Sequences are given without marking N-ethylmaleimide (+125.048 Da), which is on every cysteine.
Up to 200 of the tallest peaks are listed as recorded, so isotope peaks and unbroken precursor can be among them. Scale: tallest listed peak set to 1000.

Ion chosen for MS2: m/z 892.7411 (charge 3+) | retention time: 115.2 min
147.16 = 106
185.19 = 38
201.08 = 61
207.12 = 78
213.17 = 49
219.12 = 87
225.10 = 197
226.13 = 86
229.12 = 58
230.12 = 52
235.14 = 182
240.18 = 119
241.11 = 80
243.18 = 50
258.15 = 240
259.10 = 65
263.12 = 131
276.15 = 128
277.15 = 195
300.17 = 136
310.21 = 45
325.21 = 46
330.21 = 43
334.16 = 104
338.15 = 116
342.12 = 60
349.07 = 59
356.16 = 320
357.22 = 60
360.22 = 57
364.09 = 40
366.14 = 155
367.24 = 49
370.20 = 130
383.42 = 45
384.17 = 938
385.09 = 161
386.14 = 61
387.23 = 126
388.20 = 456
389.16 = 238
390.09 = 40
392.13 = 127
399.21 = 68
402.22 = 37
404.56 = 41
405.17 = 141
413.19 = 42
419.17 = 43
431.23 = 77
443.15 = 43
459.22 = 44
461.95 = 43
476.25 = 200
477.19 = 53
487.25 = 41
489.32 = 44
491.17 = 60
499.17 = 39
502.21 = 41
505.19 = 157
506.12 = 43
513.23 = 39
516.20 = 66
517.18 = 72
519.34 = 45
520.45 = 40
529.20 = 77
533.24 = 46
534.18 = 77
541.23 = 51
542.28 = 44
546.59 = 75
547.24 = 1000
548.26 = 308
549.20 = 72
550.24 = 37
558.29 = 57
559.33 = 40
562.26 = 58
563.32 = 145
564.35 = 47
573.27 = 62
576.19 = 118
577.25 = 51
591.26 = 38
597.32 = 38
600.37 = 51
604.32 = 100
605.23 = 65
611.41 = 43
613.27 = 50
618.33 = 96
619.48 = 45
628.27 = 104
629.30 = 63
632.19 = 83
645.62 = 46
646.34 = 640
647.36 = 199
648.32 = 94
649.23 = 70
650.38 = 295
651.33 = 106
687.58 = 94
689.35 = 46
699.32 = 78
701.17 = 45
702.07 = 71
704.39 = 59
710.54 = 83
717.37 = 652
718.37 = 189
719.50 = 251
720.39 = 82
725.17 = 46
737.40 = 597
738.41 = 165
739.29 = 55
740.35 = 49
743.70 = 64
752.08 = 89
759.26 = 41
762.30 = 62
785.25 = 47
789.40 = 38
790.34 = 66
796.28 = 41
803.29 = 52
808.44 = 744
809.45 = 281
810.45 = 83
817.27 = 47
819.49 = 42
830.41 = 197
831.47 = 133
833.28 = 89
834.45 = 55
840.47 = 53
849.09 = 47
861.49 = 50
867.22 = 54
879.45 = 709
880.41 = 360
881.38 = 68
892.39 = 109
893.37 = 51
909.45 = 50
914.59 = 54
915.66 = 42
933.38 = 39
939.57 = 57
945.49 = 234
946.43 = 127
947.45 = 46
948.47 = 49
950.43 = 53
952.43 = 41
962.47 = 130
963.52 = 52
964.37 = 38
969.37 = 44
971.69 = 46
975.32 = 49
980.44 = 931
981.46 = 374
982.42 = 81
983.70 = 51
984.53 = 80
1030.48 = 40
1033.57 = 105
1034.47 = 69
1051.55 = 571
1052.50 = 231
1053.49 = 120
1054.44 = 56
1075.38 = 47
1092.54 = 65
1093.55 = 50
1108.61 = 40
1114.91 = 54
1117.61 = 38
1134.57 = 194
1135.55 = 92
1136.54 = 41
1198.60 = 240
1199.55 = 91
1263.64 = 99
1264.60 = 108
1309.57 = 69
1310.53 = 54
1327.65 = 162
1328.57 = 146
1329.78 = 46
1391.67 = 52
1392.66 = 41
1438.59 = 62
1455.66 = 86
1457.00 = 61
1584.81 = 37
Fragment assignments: 147.16 = y1, 276.15 = y2, 476.25 = y4, 563.32 = y5, 650.38 = y6, 737.40 = y7, 808.44 = y8, 879.45 = y9, 1051.55 = y11, 1198.60 = y12, 1327.65 = y13, 1455.66 = y14, 1584.81 = y15, 384.17 = b2, 547.24 = b3, 646.34 = b4, 717.37 = b5, 830.41 = b6, 945.49 = b7, 1092.54 = b8, 258.15 = y2-H2O, 861.49 = y9-H2O, 962.47 = y10-H2O, 1033.57 = y11-H2O, 366.14 = b2-H2O, 529.20 = b3-H2O, 628.27 = b4-H2O, 699.32 = b5-H2O, 356.16 = a2, 618.33 = a4, 719.50 = y14-H2O++ or y7-H2O, 980.44 = y10 or y18++, 367.24 = b2-H2O 13C, 385.09 = b2 13C, 477.19 = y4 13C, 548.26 = b3 13C, 564.35 = y5 13C, 647.36 = b4 13C, 651.33 = y6 13C, 718.37 = b5 13C, 738.41 = y7 13C, 809.45 = y8 13C, 831.47 = b6 13C, 880.41 = y9 13C, 946.43 = b7 13C, 1034.47 = y11-H2O 13C, 1052.50 = y11 13C, 1093.55 = b8 13C, 1199.55 = y12 13C, 1328.57 = y13 13C
Candidate peptides: {"(ac)-LCYVALDFEQEM(ox)ATAASSSSLEK": "85%"}
Mods: acetylation on the N-terminus and oxidation on M12
Monoisotopic mass: 2675.1983 Da
Precursor error: +1.2 ppm
Bond coverage: 19 of 22
Residues whose order the peaks leave open: L1-C2, A13-T14, S20-L21

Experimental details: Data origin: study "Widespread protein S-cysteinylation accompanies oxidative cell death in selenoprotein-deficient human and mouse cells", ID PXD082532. Species in the dataset: Homo sapiens and Mus musculus. Recorded for this sample: extract: in-gel tryptic digest. The protease here was trypsin. Instrument used: Orbitrap Fusion Lumos. Fragmentation used: HCD. The fragment scans are low resolution (about ±0.5 m/z).